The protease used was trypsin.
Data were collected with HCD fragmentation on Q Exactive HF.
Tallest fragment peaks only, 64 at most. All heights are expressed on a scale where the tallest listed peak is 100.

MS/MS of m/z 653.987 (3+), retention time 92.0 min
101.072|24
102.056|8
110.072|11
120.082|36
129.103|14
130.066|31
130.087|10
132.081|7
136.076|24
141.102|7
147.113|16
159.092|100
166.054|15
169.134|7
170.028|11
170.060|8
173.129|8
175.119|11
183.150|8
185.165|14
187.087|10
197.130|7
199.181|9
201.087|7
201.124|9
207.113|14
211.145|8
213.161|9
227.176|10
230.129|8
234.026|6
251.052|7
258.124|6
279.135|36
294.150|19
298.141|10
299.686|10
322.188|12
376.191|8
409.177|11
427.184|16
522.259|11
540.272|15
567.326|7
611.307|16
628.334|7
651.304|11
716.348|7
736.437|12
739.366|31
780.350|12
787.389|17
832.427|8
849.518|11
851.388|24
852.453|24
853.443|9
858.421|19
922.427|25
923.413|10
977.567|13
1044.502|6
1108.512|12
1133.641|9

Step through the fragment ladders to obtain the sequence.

The precursor at m/z 653.987, charge 3+, has a neutral mass of 1958.939 Da.

Beginning at water plus a proton (19.018), read the y ions from the C-terminus:
y1 147.113: +128.095 = K
y2 294.150: +147.037 = M(+15.99)
y3 409.177: +115.027 = D
y4 522.259: +113.082 = L/I
y5 651.304: +129.045 = E
y6 780.350: +129.046 = E
y7 851.388: +71.038 = A
y8 922.427: +71.039 = A
y9 1108.512: +186.085 = W
MH+ - last y ion: 851.43 = a stretch of undetermined residues

With a proton (1.007) as the starting point, the b ladder from the N-terminus reads:
b? 298.141: +297.134 = a stretch of undetermined residues
b? 427.184: +129.043 = E
b? 540.272: +113.088 = L/I
b? 611.307: +71.035 = A
b? 739.366: +128.059 = Q
b? 852.453: +113.087 = L/I

The steps fix [297.134 Da]ELAQLWAAEELDM(+15.99)K, where a mass stands for residues that they leave open. Mass does not tell L from I, so L stands for either.

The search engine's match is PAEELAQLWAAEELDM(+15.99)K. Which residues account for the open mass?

PAE accounts for the 297.134 gap (calc. 297.132).
The whole peptide comes to 1958.930 Da, against 1958.939 measured.

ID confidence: 0.99
Interpreted peaks: 101.072 Q immonium; 102.056 E immonium; 129.103 y1-H2O; 130.087 y1-NH3; 141.102 a2; 147.113 y1; 159.092 W immonium; 201.087 internal AE; 230.129 internal WA-CO; 258.124 internal WA; 294.150 y2; 298.141 b3; 409.177 y3; 427.184 b4; 522.259 y4; 540.272 b5; 611.307 b6; 651.304 y5; 716.348 y6-CH4SO; 739.366 b7; 780.350 y6; 787.389 y7-CH4SO; 851.388 y7; 852.453 b8; 858.421 y8-CH4SO; 922.427 y8; 1044.502 y9-CH4SO; 1108.512 y9